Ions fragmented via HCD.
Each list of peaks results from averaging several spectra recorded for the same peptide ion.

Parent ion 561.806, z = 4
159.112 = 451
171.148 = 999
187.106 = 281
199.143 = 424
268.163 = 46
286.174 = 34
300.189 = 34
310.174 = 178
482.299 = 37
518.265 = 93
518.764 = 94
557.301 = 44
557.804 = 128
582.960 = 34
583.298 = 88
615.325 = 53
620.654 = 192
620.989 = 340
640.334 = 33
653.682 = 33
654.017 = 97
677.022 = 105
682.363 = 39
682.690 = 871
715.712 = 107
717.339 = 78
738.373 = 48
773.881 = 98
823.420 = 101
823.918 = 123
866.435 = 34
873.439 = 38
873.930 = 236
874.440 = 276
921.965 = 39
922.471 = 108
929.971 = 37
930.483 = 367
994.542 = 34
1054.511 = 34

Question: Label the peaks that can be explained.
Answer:
ion	m/z
y2 +YK	310.174
y4 +K(+15.99)E	583.298
y5 +G	640.334
y11 2+	717.339
y12 2+ +L	773.881
y13 2+ +V	823.420
y14 2+ +T	873.930
y14 3+	582.960
y15 2+ +L	930.483
y15 3+	620.654
y16 3+ +V	653.682
y17 3+ +S	682.690
y18 3+ +V	715.712
b2 +VV	199.143
b3 +S	286.174
y8-H2O 2+	518.265
y15-NH3 2+	921.965
b3-H2O	268.163
a2	171.148
precursor-H2O 4+	557.301
int(VS-CO)	159.112
int(VS)	187.106
int(SVL)	300.189
y8-H2O 2+ iso1	518.764
y15 3+ iso1	620.989
y13 2+ iso1	823.918
y14 2+ iso1	874.440

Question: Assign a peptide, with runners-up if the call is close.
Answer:
- VVSVLTVLHQDWLNGK(+15.99)EYK	99%

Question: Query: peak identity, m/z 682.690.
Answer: Peak at m/z 682.690, assigned y17 3+: the last 17 residues (SVLTVLHQDWLNGKEYK), charge 3+.

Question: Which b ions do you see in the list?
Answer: b2 and b3.